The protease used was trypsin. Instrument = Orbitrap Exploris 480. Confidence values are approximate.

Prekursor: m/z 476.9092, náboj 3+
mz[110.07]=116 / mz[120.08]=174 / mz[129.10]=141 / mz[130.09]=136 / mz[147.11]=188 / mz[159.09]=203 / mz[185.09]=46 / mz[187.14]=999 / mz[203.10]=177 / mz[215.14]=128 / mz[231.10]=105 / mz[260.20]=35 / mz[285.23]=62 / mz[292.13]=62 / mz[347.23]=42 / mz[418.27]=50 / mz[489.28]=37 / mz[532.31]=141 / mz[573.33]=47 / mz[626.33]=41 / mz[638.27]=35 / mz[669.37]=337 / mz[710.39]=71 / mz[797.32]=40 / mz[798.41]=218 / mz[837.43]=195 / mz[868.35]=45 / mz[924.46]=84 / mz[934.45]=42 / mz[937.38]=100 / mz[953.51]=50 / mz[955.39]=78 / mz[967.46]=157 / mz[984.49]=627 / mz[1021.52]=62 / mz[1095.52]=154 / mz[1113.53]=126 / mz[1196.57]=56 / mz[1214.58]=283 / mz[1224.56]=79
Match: TLTEWEHNASIK
Assignment confidence: 99%
Mods: none | Elemental formula: C63H97N17O21 | Monoisotopic mass: 1427.7045 Da | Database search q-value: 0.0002 | Neutral mass: 1427.706 Da | Peptide ends: one end was not made by the enzyme | Order not shown by the fragments: T1-L2
Fragment assignments: 110.07: immonium H, 129.10: y1-18, 130.09: y1-17, 147.11: y1, 159.09: immonium W, 187.14: a2, 203.10: internal TE-28, 215.14: b2, 231.10: internal TE, 260.20: y2, 347.23: y3, 418.27: y4, 532.31: y5, 669.37: y6, 798.41: y7, 967.46: y8-17, 984.49: y8, 1095.52: y9-18, 1113.53: y9, 1196.57: y10-18, 1214.58: y10